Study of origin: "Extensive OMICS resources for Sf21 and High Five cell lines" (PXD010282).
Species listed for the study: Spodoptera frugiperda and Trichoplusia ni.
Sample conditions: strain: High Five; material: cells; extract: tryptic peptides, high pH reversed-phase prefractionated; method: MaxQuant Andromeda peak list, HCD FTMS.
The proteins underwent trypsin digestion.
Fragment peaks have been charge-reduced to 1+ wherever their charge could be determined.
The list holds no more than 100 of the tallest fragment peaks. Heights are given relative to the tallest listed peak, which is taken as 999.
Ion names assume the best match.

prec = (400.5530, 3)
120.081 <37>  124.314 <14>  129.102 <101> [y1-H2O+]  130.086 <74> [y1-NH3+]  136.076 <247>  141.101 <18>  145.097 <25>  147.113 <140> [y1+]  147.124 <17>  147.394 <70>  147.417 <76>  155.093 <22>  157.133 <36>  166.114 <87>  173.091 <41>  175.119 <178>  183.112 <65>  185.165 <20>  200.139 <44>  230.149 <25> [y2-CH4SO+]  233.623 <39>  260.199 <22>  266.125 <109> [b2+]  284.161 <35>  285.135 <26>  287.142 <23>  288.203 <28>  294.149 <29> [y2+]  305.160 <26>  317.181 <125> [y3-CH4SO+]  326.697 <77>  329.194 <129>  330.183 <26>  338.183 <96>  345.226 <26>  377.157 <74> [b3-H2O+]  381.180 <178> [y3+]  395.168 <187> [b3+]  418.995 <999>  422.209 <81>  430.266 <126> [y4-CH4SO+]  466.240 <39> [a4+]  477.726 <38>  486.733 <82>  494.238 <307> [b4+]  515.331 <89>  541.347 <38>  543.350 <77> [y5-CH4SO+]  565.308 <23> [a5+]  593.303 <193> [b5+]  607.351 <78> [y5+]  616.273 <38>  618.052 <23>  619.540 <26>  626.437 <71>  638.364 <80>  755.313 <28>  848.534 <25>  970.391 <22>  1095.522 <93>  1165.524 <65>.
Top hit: HQEVVILSM[Oxidation]K
Estimated confidence: 99%
Not ruled out: none found
Mods: oxidation on M9; Chemical formula: C52H90N14O16S; Precursor error: -0.7 ppm; Precursor neutral mass: 1198.637 Da; Residues the ladder does not order: H1-Q2